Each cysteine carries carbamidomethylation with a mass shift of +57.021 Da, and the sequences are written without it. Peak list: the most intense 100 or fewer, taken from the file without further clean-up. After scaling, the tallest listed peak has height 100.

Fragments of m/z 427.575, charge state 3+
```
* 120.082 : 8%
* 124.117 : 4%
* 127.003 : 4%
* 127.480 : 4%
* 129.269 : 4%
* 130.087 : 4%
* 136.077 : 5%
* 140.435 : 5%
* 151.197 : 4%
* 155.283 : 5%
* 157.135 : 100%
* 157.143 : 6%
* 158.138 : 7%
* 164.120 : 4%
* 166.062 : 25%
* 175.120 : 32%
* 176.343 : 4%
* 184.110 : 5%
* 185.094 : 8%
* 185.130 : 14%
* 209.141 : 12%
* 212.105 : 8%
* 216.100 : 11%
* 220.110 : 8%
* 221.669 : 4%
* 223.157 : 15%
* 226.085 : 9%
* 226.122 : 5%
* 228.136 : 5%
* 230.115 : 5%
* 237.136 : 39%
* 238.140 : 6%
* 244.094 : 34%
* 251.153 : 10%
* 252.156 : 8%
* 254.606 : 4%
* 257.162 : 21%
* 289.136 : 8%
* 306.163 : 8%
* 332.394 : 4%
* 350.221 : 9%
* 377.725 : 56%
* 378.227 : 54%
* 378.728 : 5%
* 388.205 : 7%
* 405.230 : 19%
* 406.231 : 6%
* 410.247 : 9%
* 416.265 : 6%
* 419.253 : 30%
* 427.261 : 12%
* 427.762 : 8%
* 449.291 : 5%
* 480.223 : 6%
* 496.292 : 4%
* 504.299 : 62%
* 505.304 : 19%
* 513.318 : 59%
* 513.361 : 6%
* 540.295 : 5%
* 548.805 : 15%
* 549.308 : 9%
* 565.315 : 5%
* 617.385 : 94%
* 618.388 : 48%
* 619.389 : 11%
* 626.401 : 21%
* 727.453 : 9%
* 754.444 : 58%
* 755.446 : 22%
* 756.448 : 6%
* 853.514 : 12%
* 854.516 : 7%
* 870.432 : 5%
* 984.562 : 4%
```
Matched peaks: a2 at 157.135 | y5 at 617.385 | y4 at 504.299 | y6 at 754.444 | y6++ at 377.725 | y6++ iso1 at 378.227 | y5 iso1 at 618.388 | internal VH at 237.136 | internal NE at 244.094 | y1 at 175.120 | y6 iso1 at 755.446 | y3 at 405.230 | y4 iso1 at 505.304 | y9++ at 548.805 | internal HL-CO at 223.157 | b2 at 185.130 | internal VH-CO at 209.141 | y7 at 853.514 | internal NE-CO at 216.100 | y5 iso2 at 619.389 | internal HL at 251.153 | y9++ iso1 at 549.308 | internal NE-H2O at 226.085 | internal VHL at 350.221 | y2-NH3 at 289.136 | y2 at 306.163 | y3-NH3 at 388.205 | a2 iso1 at 158.138 | y7 iso1 at 854.516 | internal NEVH at 480.223 | internal VH iso1 at 238.140 | y6 iso2 at 756.448 | y3 iso1 at 406.231 | internal VHLV at 449.291 | y9-NH3++ at 540.295 | internal LN at 228.136 | y6++ iso2 at 378.728
Match: ALNEVHLVVMR (very strong)
Molecular formula: C56H97N17O15S
Monoisotopic mass: 1279.7071 Da
Matched intensity: 71%
Precursor neutral mass: 1279.703 Da

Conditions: Digested with trypsin. The mass spectrometer used was Orbitrap Exploris 480, with HCD as the fragmentation method.